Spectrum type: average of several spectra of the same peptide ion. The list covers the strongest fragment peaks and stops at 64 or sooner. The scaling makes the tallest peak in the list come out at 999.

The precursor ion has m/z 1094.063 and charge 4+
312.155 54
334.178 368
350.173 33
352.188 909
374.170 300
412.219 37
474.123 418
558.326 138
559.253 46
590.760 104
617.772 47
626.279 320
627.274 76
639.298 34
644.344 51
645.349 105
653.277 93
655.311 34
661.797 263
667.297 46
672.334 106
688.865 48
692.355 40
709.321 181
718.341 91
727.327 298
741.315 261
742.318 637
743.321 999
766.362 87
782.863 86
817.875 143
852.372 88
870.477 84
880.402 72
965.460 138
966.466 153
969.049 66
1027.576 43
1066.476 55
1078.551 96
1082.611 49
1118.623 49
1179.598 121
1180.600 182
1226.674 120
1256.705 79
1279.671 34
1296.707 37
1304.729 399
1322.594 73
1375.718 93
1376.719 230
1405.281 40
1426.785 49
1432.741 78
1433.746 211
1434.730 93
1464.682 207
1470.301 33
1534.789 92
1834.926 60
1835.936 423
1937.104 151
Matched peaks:
- y5, 558.326
- y9, 1027.576
- y11 +TK, 1256.705
- y17, 1937.104
- y17^2+, 969.049
- y20^2+ +AN[+0.9840]L, 1118.623
- y23^3+ +PEF, 870.477
- y25^2+ +SL, 1405.281
- b5, 667.297
- b6 +V, 766.362
- b7 +N, 880.402
- b9 +N[+0.9840]A, 1066.476
- b10^2+ +N, 590.760
- b11^2+ +A, 626.279
- b12 +A, 1322.594
- b12^2+, 661.797
- b13^2+ +L, 718.341
- b14^2+ +E, 782.863
- y23-17^2+, 1296.707
- b11-17^2+, 617.772
- b12-17^2+, 653.277
- b13-18^2+, 709.321
- b15-17^2+, 817.875
- a5, 639.298
- internal PEF, 374.170
- internal PADK, 412.219
Hits:
#1 HHQTYVNN[+0.9840]ANAALESLPEFAN[+0.9840]LPVEELITKLDQLPADKK, probability 0.70
#2 HHQTYVN[+0.9840]NANAALESLPEFAN[+0.9840]LPVEELITKLDQLPADKK, probability 0.10
#3 HHQTYVNNAN[+0.9840]AALESLPEFAN[+0.9840]LPVEELITKLDQLPADKK, probability 0.10
Positional isomers that this scan does not fully resolve.
Source protein: Superoxide dismutase [Mn] (sodA, P00448); Organism: Escherichia coli

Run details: Material from Escherichia coli was analysed. The method of fragmentation was HCD.